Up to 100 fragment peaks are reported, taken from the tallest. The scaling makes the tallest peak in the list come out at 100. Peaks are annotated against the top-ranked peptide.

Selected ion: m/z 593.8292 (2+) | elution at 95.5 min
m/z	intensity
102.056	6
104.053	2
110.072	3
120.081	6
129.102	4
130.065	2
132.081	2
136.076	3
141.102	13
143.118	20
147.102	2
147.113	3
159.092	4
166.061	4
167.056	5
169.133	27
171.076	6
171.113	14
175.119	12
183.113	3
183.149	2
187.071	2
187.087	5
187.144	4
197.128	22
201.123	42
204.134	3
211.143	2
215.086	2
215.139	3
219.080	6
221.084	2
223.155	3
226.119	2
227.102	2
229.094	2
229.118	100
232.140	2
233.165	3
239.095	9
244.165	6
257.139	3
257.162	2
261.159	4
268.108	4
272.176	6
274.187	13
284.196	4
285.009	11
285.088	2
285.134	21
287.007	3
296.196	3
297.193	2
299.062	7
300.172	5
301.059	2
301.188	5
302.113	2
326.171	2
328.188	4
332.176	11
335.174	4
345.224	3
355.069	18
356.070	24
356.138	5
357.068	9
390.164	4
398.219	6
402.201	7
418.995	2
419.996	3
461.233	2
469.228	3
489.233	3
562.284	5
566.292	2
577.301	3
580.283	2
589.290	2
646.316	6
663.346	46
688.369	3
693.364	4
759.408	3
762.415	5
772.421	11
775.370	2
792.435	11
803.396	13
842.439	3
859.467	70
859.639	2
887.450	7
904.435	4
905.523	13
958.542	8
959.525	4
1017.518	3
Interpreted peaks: {"y1+": 175.12, "y2+": 274.19, "y4+": 566.29, "y5+": 663.35, "y5++": 332.18, "y6+": 762.42, "y7+": 859.47, "y8+": 958.54, "b2+": 229.12, "b3+": 328.19, "y2-NH3+": 257.16, "y5-NH3+": 646.32, "y7-NH3+": 842.44, "a2+": 201.12, "internal VP-CO": 169.13, "internal VP": 197.13, "internal VPV": 296.20, "internal EVP": 326.17, "internal PYE": 390.16, "internal VPYE": 489.23, "imm(E)": 102.06, "imm(Y)": 136.08}
Likeliest peptide: VEVPVPYEVR
Confidence: very high
Mods: none
Formula: C55H87N13O16
Monoisotopic mass: 1185.6394 Da
Share of listed intensity explained: 49%
Backbone bonds with an ion: 7 of 9
Protein: Lebercilin domain-containing protein (CHLRE_14g612750v5, A0A2K3CXC7)
Taxon: Chlamydomonas reinhardtii
Residues the ladder does not order: V1-E2, Y7-E8

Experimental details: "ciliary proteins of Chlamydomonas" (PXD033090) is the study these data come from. Organism(s): Chlamydomonas reinhardtii. Conditions of this sample: strain: 21gr (CC-1690, mt+); genotype: wild type; material: cilia. The protease used was trypsin. How were the spectra acquired? On Q Exactive HF, using HCD.